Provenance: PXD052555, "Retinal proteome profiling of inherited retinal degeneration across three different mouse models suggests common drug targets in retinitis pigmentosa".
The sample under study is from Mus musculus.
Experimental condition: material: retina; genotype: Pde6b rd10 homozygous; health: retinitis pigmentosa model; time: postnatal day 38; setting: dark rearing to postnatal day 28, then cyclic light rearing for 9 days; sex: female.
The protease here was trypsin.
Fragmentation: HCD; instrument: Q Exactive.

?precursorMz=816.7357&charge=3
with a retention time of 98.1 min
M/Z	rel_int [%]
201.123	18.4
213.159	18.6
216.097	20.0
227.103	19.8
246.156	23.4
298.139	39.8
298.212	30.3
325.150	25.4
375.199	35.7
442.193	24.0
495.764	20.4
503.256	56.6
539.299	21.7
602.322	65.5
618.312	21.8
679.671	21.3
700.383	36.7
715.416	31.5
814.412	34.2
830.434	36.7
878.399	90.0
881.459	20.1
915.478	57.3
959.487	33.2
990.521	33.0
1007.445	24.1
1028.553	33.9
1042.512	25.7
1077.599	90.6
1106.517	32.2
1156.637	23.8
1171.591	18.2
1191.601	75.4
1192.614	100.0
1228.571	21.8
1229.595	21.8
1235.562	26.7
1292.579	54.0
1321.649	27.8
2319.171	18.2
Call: KLETDISQIQGEM[Oxidation]EDIVQEAR, probability 0.99
Theoretical neutral mass: 2447.1850 Da
Explained intensity: 40%
Bonds covered: 13 of 20
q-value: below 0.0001
Neutral mass: 2447.185 Da
Residues the ladder does not order: K1-I6, S7-Q8, A20-R21
Ions assigned: 246.156 (y2), 375.199 (y3), 503.256 (y4), 602.322 (y5), 700.383 (b6), 715.416 (y6), 830.434 (y7), 915.478 (b8), 959.487 (y8), 1028.553 (b9), 1042.512 (y9-CH4SO), 1106.517 (y9), 1156.637 (b10), 1235.562 (y10), 1292.579 (y11)